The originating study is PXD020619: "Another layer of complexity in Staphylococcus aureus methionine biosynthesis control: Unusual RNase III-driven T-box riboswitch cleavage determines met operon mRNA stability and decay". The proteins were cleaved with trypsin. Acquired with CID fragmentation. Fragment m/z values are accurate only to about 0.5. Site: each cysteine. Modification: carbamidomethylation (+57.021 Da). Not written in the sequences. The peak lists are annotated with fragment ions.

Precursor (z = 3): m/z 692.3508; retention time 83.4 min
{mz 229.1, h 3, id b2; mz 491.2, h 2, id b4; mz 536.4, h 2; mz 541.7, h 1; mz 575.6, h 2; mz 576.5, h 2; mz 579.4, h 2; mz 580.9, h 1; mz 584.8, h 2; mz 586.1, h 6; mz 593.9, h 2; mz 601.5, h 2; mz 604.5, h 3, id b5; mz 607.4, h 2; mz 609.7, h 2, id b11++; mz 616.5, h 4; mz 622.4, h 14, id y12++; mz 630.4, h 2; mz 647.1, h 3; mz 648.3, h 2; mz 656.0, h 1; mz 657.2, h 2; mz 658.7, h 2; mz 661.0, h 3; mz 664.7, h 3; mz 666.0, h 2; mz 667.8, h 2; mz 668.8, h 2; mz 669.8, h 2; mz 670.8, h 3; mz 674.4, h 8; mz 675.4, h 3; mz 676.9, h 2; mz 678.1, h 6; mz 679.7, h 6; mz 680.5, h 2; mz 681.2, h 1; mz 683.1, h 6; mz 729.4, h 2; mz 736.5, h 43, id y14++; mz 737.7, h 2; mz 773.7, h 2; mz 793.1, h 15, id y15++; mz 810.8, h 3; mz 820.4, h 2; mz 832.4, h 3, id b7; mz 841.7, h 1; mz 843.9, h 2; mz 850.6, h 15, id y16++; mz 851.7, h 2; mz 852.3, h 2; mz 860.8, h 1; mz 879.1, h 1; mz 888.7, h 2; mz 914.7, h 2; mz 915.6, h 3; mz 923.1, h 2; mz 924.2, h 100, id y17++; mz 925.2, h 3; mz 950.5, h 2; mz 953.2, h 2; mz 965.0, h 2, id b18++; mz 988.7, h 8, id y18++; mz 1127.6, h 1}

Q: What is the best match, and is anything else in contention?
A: VEFDIVEGDRGEQAANVVK [0.99]

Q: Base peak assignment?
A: Ion: y17++. m/z: 924.2. Corresponds to the last 17 residues (FDIVEGDRGEQAANVVK), charge 2+.

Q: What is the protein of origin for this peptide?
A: Cold shock protein CspA (cspC, A0A0H3K7M2), residues 47 to 65.

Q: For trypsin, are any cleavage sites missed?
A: The enzyme failed to cut after R10, giving a count of 1.